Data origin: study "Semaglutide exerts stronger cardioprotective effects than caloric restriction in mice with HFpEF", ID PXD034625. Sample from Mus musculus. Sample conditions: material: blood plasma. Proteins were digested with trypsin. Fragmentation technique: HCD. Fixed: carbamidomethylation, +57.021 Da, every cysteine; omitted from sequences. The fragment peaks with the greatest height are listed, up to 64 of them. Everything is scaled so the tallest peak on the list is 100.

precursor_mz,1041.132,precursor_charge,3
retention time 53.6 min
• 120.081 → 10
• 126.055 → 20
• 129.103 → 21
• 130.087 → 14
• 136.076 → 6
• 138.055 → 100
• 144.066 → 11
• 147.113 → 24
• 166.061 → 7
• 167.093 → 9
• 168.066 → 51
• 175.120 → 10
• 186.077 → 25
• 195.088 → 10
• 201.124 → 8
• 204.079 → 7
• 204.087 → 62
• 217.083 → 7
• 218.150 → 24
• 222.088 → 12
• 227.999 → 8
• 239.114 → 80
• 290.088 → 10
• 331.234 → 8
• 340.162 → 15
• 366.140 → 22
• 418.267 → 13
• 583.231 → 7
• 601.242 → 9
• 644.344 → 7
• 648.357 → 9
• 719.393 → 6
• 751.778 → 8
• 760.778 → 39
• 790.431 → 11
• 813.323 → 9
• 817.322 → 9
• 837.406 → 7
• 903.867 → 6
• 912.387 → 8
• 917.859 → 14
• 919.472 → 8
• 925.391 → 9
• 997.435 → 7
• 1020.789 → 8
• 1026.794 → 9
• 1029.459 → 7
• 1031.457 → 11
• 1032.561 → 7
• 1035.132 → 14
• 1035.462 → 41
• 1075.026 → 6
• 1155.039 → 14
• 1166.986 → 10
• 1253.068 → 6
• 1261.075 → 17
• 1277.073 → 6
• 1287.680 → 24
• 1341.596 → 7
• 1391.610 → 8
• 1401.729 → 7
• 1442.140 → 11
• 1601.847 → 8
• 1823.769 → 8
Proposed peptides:
1. THTTCPDCPSPIDLSNPSALEAATESLAK, carrying a calcium ion in place of two protons (+37.947 Da) at an undetermined site [fairly high]
Source protein: Fetuin-B (Fetub, Q9QXC1); Residues: 150-178; Measured neutral mass: 3120.374 Da
Explained peaks:
| m/z | ion |
|---|---|
| 147.113 | y1 |
| 218.150 | y2 |
| 331.234 | y3 |
| 418.267 | y4 |
| 648.357 | y6 |
| 719.393 | y7 |
| 790.431 | y8 |
| 919.472 | y9 |
| 1032.561 | y10 |
| 1287.680 | y13 |
| 644.344 | y13 2+ |
| 1401.729 | y14 |
| 1601.847 | y16 |
| 1075.026 | y21 2+ |
| 1155.039 | y22 2+ |
| 1261.075 | y24 2+ |
| 1391.610 | y26 2+ |
| 1442.140 | y27 2+ |
| 239.114 | b2 |
| 340.162 | b3 |
| 601.242 | b5 |
| 813.323 | b7 |
| 760.778 | b13 2+ |
| 817.322 | b14 2+ |
| 917.859 | b16 2+ |
| 129.103 | y1-H2O |
| 130.087 | y1-NH3 |
| 201.124 | y2-NH3 |
| 583.231 | b5-H2O |
| 751.778 | b13-H2O 2+ |
| 1035.132 | parent-H2O 3+ |
| 1035.462 | parent-NH3 3+ |
| 217.083 | int. ES |